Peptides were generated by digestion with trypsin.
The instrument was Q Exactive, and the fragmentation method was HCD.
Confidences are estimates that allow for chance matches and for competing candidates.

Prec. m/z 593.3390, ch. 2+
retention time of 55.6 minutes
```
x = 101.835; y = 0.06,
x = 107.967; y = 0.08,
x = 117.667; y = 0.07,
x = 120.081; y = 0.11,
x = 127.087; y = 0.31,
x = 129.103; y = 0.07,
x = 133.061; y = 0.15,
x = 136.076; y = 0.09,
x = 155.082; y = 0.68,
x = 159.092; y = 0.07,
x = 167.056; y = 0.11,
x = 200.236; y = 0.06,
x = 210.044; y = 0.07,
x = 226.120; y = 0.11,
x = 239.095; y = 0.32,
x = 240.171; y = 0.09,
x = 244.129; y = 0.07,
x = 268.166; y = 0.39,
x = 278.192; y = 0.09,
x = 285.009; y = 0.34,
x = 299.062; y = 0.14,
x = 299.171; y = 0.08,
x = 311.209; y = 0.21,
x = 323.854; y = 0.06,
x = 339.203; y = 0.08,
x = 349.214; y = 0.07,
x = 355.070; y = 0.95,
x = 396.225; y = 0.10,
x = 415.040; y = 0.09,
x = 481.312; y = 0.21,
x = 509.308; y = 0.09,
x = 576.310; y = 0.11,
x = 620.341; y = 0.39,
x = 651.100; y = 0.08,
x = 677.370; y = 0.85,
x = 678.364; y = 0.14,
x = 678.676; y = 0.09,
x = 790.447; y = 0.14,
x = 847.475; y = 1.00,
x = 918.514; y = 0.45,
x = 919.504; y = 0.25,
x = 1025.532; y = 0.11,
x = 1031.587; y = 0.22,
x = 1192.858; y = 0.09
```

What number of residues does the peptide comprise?
Peptide length = 13 residues.

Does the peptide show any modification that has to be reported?
Yes, it has a heavy SILAC label on R13.

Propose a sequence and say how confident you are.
{"GPLAGLGPGSTPR[Label:13C(6)]": "99%"}

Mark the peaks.
127.087,a2+
155.082,b2+
240.171,a3+
268.166,b3+
278.192,y2+
299.171,int(AGLG)
311.209,a4+
339.203,b4+
396.225,b5+
481.312,a6+
509.308,b6+
620.341,y6+
677.370,y7+
790.447,y8+
847.475,y9+
918.514,y10+
1031.587,y11+

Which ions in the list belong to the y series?
y2, y6, y7, y8, y9, y10 and y11.